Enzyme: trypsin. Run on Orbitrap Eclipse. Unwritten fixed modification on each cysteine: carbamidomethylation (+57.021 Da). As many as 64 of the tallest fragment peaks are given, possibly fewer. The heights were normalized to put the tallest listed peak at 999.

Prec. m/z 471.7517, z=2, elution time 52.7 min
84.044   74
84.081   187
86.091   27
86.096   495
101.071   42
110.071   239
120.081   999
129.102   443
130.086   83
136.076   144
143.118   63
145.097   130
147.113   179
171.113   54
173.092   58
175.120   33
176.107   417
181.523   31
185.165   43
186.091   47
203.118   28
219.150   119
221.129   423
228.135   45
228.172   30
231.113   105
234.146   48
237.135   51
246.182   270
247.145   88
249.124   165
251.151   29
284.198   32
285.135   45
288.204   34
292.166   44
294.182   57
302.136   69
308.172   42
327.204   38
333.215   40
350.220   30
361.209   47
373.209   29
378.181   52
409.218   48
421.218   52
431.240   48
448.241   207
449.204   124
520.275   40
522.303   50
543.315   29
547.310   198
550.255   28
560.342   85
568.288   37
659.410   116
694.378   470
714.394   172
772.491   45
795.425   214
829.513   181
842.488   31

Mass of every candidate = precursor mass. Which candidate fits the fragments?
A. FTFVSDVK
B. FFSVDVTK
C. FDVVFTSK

Candidate A.

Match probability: 0.99
Fragment ions: 84.081 immonium K-NH3; 120.081 immonium F; 129.102 y1-H2O; 130.086 y1-NH3; 147.113 y1; 219.150 internal FV-CO; 221.129 a2; 228.172 y2-H2O; 231.113 b2-H2O; 246.182 y2; 247.145 internal FV; 249.124 b2; 302.136 internal VSD; 361.209 y3; 378.181 b3-H2O; 448.241 y4; 449.204 internal FVSD; 547.310 y5; 694.378 y6; 795.425 y7
Likely co-fragmented peptide: TAVHLLATAYKPSVHFK, charge 4, m/z 471.52; its peaks: 173.092 b2; 294.182 y2; 409.218 b4; 431.240 y3; 522.303 b5; 714.394 y6; 842.488 y7